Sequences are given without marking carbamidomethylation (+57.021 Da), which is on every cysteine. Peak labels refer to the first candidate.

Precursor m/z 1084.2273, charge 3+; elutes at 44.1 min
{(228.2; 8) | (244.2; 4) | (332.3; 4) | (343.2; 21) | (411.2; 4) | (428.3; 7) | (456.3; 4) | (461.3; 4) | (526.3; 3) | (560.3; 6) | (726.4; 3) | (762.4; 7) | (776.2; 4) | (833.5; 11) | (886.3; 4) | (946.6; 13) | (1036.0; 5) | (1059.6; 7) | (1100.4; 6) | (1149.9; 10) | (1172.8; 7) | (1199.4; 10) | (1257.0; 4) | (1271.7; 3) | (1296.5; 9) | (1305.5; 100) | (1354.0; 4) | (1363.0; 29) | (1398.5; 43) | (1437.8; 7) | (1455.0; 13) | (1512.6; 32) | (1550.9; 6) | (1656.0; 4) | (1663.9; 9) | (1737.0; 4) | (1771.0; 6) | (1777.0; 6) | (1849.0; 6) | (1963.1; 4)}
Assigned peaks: 332.3 = y3 +ANK | 461.3 = y4 +E | 560.3 = y5 +V | 762.4 = y7 +SD | 833.5 = y8 +A | 946.6 = y9 +L | 1059.6 = y10 +I | 1172.8 = y11 +L | 1271.7 = y12 +V | 1656.0 = y15 +RDI | 1771.0 = y16 +D | 886.3 = y16++ | 1100.4 = y20++ | 1149.9 = y21++ +V | 1199.4 = y22++ +V | 1257.0 = y23++ +D | 1305.5 = y24++ +P | 1363.0 = y25++ +D | 1398.5 = y26++ +A | 1455.0 = y27++ +I | 1512.6 = y28++ +D | 228.2 = b2 +VQ | 343.2 = b3 +D | 456.3 = b4 +I | 244.2 = y2-NH3 | 1296.5 = y24-H2O++ | 1354.0 = y25-H2O++ | 1849.0 = b17-H2O | 1963.1 = b18-NH3 | 428.3 = a4
Candidate: VQDIADPDVVEAIDDRDIVLILASDVEANK, 99%
Mods: none; Molecular formula: C140H232N36O52; Calculated monoisotopic mass: 3249.6616 Da; Mass error: -0.5 ppm; Explained intensity: 88%; Backbone bonds with an ion: 20 of 29; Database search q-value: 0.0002; Observed mass: 3249.660 Da; Residues whose order the peaks leave open: V1-Q2, E11-D14, R16-I18, S24-D25, A28-K30

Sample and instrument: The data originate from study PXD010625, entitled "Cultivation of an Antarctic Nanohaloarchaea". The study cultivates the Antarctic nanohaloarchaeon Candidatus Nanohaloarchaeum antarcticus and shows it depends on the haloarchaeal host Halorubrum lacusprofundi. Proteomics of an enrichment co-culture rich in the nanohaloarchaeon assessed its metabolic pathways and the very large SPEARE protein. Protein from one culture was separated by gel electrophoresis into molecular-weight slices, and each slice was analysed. Sample conditions: run type: fraction series; organism: Candidatus Nanohaloarchaeum antarcticus with Halorubrum lacusprofundi (enrichment co-culture); material: cells (whole cell protein extract); extract: SDS-PAGE gel slice, in-gel trypsin digest; fraction: gel slice 52-95 kDa. Enzyme used for proteolysis: trypsin. Source instrument: Orbitrap Fusion Lumos. Fragment tolerance: 0.5 m/z.